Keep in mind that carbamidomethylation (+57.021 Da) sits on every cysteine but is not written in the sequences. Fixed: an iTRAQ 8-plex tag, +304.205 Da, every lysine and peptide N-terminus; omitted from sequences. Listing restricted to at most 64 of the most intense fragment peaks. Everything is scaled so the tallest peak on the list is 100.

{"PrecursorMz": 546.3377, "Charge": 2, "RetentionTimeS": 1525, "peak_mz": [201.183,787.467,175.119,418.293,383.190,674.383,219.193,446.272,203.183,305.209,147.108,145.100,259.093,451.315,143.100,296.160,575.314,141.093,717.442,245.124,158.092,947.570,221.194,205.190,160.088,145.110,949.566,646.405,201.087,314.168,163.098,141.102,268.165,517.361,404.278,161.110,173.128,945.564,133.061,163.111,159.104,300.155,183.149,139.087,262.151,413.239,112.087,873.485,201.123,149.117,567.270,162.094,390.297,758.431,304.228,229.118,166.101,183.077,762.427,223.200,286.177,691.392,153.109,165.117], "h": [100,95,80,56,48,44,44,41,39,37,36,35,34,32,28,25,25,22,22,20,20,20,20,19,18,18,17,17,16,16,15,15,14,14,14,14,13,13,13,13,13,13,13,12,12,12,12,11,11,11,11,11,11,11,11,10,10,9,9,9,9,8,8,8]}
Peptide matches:
1. IVEASLR, probability 95%
PTMs: only the fixed ones
Formula: C41[13C]7H86N13[15N]O14
Theoretical neutral mass: 1090.6653 Da
Error: -4.1 ppm
Matched intensity: 27%
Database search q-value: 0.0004
Protein match: oligopeptidase A (MAE_12310, B0JT09)
Assigned peaks:
  175.119 y1
  418.293 b1
  674.383 y6
  446.272 y4
  305.209 cleaved tag
  575.314 y5
  717.442 b4
  158.092 y1-NH3
  646.405 b3
  517.361 b2
  300.155 int VEA
  112.087 R-NH3 immonium
  390.297 a1

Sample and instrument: The sample was obtained from Microcystis aeruginosa. Sample details: strain: FACHB-905; material: cells; medium: BG-11 with varied phosphorus; time: 7 days; mixed conditions: phosphorus 5.4 mg/L (2 replicates), 0.054 mg/L (3 replicates), 0 mg/L (3 replicates); fraction: SCX fraction 5. Proteolysis: trypsin. Spectra from Q Exactive HF, fragmentation method HCD.